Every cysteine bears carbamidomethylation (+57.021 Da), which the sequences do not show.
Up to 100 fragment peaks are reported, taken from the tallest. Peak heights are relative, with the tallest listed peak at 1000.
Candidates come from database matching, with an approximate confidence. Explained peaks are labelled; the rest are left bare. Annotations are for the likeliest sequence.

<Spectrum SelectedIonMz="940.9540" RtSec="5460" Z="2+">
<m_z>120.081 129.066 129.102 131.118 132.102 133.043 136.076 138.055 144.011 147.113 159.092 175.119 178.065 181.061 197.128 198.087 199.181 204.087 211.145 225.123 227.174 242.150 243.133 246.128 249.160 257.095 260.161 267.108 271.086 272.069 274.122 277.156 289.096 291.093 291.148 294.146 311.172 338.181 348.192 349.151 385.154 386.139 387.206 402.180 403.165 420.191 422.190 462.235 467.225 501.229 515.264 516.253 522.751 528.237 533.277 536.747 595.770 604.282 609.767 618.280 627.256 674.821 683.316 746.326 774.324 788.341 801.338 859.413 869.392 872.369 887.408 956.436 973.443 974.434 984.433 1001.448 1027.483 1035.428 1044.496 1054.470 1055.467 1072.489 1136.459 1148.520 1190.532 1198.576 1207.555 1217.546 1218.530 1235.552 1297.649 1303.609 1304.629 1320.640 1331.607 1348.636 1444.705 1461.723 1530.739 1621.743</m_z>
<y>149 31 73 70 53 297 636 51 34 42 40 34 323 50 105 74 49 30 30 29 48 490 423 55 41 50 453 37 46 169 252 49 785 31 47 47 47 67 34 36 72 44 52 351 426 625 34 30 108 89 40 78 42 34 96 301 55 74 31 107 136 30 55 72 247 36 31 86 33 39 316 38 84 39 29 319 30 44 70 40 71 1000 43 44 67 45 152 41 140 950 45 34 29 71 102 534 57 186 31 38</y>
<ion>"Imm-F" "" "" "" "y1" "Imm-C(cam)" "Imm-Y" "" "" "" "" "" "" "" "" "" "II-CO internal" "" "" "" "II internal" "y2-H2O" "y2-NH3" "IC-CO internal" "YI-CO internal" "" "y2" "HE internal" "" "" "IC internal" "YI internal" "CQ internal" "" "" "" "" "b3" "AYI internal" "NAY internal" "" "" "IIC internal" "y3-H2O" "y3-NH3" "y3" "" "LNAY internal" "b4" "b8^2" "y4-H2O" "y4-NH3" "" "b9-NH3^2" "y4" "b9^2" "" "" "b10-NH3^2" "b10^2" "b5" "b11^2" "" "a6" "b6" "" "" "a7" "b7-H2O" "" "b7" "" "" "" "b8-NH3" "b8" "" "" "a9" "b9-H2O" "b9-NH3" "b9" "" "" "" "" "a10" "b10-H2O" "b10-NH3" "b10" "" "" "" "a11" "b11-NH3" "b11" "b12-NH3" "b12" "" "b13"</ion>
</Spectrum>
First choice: VTHECFLNAYIICQL
Reliability: almost certain
Other contenders: none
Mass error: -1.4 ppm
Explained intensity: 82%
Backbone bonds with an ion: 12 of 14

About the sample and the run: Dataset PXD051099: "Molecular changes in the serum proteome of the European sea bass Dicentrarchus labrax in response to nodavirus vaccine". Organism: Dicentrarchus labrax. The sample: material: blood serum. Proteolysis: trypsin. These spectra were measured on Orbitrap Exploris 480.